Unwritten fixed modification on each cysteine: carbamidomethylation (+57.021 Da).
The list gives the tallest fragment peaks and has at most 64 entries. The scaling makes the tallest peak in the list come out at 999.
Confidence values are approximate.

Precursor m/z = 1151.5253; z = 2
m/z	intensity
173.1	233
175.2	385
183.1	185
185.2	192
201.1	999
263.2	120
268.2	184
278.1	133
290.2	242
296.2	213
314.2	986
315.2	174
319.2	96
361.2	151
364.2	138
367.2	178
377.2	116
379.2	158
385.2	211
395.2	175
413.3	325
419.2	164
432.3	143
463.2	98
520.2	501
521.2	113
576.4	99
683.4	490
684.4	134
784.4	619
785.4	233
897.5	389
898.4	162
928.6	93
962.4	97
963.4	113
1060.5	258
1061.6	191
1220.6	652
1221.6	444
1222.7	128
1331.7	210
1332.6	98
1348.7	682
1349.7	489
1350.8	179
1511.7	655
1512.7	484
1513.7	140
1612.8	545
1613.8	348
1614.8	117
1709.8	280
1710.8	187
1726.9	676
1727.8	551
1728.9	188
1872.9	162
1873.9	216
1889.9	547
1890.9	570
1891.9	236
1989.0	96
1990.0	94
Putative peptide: EAIVYNTYQCYLTYTEDR
Chance of being right: 99%
Chemical formula: C102H148N24O35S
Theoretical neutral mass: 2301.0260 Da
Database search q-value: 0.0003
Protein match: Proline dehydrogenase (Tb07.8P12.290, Q57U33)
Organism: Trypanosoma brucei
Assignments:
173.1	233	a2
175.2	385	y1
183.1	185	b2-H2O
185.2	192	?
201.1	999	b2
263.2	120	?
268.2	184	?
278.1	133	?
290.2	242	y2
296.2	213	b3-H2O
314.2	986	b3
315.2	174	?
319.2	96	?
361.2	151	?
364.2	138	?
367.2	178	?
377.2	116	?
379.2	158	?
385.2	211	a4
395.2	175	b4-H2O
413.3	325	b4
419.2	164	y3
432.3	143	?
463.2	98	?
520.2	501	y4
521.2	113	y4 M+1
576.4	99	b5
683.4	490	y5
684.4	134	y5 M+1
784.4	619	y6
785.4	233	y6 M+1
897.5	389	y7
898.4	162	y7 M+1
928.6	93	?
962.4	97	?
963.4	113	?
1060.5	258	y8
1061.6	191	y8 M+1
1220.6	652	y9
1221.6	444	y9 M+1
1222.7	128	?
1331.7	210	y10-NH3
1332.6	98	y10-NH3 M+1
1348.7	682	y10
1349.7	489	y10 M+1
1350.8	179	?
1511.7	655	y11
1512.7	484	y11 M+1
1513.7	140	?
1612.8	545	y12
1613.8	348	y12 M+1
1614.8	117	?
1709.8	280	y13-NH3
1710.8	187	y13-NH3 M+1
1726.9	676	y13
1727.8	551	y13 M+1
1728.9	188	?
1872.9	162	y14-NH3
1873.9	216	y14-NH3 M+1
1889.9	547	y14
1890.9	570	y14 M+1
1891.9	236	?
1989.0	96	y15
1990.0	94	y15 M+1

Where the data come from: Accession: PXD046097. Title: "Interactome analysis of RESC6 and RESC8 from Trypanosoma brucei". Sample organism: Trypanosoma brucei. Enzyme: trypsin. How were the spectra acquired? On Orbitrap Fusion Lumos, using HCD. Fragment tolerance: 0.5 m/z.